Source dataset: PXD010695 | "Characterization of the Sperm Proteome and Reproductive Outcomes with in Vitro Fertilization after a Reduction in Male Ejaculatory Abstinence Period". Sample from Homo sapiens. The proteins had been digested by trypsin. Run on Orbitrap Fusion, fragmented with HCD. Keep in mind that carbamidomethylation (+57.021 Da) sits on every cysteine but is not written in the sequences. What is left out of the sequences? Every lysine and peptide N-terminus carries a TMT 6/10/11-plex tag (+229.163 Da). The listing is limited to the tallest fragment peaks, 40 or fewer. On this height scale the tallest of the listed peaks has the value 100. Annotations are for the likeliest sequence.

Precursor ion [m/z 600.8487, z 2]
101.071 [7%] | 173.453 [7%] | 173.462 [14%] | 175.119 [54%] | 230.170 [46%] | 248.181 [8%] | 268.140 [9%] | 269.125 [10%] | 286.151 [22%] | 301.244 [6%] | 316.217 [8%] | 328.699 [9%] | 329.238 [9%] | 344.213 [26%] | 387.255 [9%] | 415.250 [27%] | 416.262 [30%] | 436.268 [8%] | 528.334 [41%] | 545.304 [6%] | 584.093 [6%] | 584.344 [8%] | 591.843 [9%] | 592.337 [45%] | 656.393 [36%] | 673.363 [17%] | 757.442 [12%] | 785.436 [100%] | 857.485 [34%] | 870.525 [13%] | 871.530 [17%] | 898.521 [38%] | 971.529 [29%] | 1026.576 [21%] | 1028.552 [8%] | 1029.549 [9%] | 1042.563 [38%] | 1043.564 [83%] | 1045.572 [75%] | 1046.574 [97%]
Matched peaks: imm(Q) = 101.071; y1+ = 175.119; cleaved tag = 230.170; y2-NH3+ = 286.151; a1+ = 316.217; b1+ = 344.213; a2+ = 387.255; b2+ = 415.250; y3+ = 416.262; b3+ = 528.334; y4+ = 545.304; p-H2O++ = 591.843; p-NH3++ = 592.337; b4+ = 656.393; y5+ = 673.363; a5+ = 757.442; b5+ = 785.436; y7+ = 857.485; a6+ = 870.525; b6+ = 898.521; b7+ = 1026.576
Top hit: NAIQEIQR, high, 99%
Elemental formula: C48[13C]4H90N15[15N]O16
Explained intensity: 57%
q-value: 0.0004
Protein match: Cullin-3 (CUL3, Q13618)
Location: 39-46
Observed mass: 1199.683 Da